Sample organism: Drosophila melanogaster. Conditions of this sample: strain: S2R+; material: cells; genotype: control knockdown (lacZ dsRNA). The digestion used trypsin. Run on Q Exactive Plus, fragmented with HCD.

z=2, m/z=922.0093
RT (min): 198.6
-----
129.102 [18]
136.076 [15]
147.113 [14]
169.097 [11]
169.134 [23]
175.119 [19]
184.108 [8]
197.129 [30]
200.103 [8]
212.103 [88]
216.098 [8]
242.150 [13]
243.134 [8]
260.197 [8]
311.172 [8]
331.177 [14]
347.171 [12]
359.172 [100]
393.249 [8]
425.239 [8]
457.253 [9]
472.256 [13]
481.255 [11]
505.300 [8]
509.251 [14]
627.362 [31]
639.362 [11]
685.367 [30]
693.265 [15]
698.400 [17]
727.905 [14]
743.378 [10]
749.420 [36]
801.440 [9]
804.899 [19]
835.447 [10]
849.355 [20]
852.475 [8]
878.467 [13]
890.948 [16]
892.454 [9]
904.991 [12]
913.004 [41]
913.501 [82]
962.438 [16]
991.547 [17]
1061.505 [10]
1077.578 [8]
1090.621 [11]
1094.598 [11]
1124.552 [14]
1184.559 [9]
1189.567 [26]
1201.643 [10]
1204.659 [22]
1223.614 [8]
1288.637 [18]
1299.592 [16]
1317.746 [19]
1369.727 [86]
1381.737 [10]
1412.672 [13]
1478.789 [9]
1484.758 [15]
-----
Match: QLFHLNVIEPFSGTLK
Confidence: 99%
Not ruled out: -
Mods: none
Formula: C87H135N21O23
Precursor mass error: +0.0 ppm
Matched intensity: 32%
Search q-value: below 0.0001
Species: Drosophila melanogaster
Neutral mass: 1842.004 Da
Residues the ladder does not order: Q1-L2, P10-F11, S12-T14
Peak assignments:
mz,ion
129.102,y1-H2O
147.113,y1
242.150,b2
260.197,y2
505.300,y5
509.251,b4-NH3
639.362,b5
727.905,y13++
749.420,y7
801.440,y14++
835.447,b7-NH3
852.475,b7
878.467,y8
913.004,precursor-H2O++
913.501,precursor-NH3++
991.547,y9
1077.578,b9-NH3
1090.621,y10
1094.598,b9
1204.659,y11
1317.746,y12